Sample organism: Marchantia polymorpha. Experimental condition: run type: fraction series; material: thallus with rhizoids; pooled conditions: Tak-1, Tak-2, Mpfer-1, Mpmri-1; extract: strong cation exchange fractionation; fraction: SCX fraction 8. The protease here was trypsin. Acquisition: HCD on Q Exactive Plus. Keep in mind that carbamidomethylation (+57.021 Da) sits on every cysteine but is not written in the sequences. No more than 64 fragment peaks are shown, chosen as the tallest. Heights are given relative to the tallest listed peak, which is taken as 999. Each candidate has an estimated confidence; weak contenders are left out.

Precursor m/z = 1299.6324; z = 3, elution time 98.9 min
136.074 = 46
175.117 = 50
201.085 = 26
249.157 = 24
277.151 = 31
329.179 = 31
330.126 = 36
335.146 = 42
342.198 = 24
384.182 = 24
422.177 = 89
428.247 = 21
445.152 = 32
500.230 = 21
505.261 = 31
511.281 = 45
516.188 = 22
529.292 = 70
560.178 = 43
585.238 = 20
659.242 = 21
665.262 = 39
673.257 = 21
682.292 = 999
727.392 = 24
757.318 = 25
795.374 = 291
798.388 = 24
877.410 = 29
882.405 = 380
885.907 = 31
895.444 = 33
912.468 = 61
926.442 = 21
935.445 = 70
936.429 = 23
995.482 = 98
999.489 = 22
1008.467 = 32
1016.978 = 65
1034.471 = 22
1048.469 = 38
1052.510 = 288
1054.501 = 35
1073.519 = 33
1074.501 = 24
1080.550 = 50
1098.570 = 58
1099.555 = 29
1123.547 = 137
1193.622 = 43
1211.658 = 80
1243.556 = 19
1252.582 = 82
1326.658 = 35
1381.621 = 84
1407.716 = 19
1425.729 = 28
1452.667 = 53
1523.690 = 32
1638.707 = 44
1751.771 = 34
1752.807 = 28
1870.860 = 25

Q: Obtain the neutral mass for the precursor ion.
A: 3895.875 Da. Working: subtract the proton mass 1.00728 from the m/z, then multiply by 3.

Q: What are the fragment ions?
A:
ion	m/z
imm Y	136.074
y1	175.117
int. AE	201.085
int. YI-CO	249.157
int. YI	277.151
int. TLN	329.179
int. DVD	330.126
y2	335.146
int. ILD	342.198
int. PTGQ	384.182
y3	422.177
b4	428.247
int. DVDD	445.152
int. YILD	505.261
b5-H2O	511.281
b5	529.292
y4	585.238
y5-NH3	665.262
y5	682.292
b7	727.392
y6	795.374
y7	882.405
b9-NH3	895.444
b9	912.468
y8	995.482
b10	999.489
y9	1052.510
b11-H2O	1080.550
b11	1098.570
y10	1123.547
b12	1211.658
y11	1252.582
y12	1381.621
b14	1425.729
y13	1452.667
y14	1523.690
y15	1638.707
b17-H2O	1752.807

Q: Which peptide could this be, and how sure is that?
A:
#1 VTLNTPTGQSVIDVDDDVYILDAAEEAGLSLPYSCR (0.99)

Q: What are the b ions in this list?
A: b4, b5, b7, b9, b10, b11, b12 and b14.

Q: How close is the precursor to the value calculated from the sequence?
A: Using the theoretical m/z of 1299.6297, one obtains an error of +2.1 ppm.